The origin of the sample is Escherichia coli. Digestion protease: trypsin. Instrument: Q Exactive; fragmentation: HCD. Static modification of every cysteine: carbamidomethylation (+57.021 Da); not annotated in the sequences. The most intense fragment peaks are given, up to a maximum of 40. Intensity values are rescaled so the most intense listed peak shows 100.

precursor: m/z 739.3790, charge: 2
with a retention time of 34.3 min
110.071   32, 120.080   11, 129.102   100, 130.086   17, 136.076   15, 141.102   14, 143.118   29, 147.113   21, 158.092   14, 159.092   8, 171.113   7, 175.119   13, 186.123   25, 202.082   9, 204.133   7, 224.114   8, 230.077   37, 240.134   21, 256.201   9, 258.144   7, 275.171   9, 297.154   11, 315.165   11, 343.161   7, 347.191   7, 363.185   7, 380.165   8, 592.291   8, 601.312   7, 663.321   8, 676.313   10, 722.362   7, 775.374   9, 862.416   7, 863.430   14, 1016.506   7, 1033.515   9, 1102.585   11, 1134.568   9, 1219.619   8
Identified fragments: 147.113: y1 +K | 347.191: y3 +AE | 676.313: y6 +AEE | 775.374: y7 +V | 186.123: b2 +GK | 315.165: b3 +E | 129.102: y1-H2O | 130.086: y1-NH3 | 258.144: y2-H2O | 297.154: b3-H2O | 120.080: imm F
What it could be:
* GKEFIQVAEEAEK, 99%
Mods: none | Elemental formula: C65H104N16O23 | Mass error: -1.7 ppm | Bonds covered: 6 of 12 | Source protein: Phosphoserine aminotransferase (serC, Q8XEA7) | Organism: Escherichia coli